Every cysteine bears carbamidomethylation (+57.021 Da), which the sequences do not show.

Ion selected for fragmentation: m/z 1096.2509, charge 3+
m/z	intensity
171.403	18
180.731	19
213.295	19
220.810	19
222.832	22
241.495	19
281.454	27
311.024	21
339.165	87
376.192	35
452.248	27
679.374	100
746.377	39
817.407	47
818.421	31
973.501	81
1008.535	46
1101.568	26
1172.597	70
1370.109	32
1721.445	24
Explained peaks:
339.165: b3
376.192: y3
452.248: b4
679.374: b6
746.377: y6
817.407: y7
973.501: y9
1008.535: b18²⁺
1101.568: y10
1172.597: y11
Likeliest peptide: [-17.0265]-QVQLNILEVKNPESQAQLVAQGVAEQLSNR - fairly high
Molecular formula: C141H236N42O48 | Calculated mass: 3285.7317 Da | Cleavages seen: 10 of 29 | Source protein: Small ribosomal subunit protein uS3 (rpsC, A0QSD7) | Precursor neutral mass: 3285.731 Da | Order not shown by the fragments: Q1-Q3, N5-I6, L7-L18, G22-V23, E25-L27, S28-R30

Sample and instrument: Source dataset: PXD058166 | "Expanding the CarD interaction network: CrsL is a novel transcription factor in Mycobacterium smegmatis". The sample originates from Mycolicibacterium smegmatis. Sample details: material: cells; genotype: ApeB-FLAG; treatment: anhydrotetracycline induction; dose: 10 ng/mL anhydrotetracycline; time: stationary phase (24 h); medium: Middlebrook 7H9 with 0.2% glycerol and 0.05% Tween 80; extract: anti-FLAG immunoprecipitation eluate. Proteolysis was carried out with trypsin. The instrument was Orbitrap Fusion Lumos, and the fragmentation method was HCD.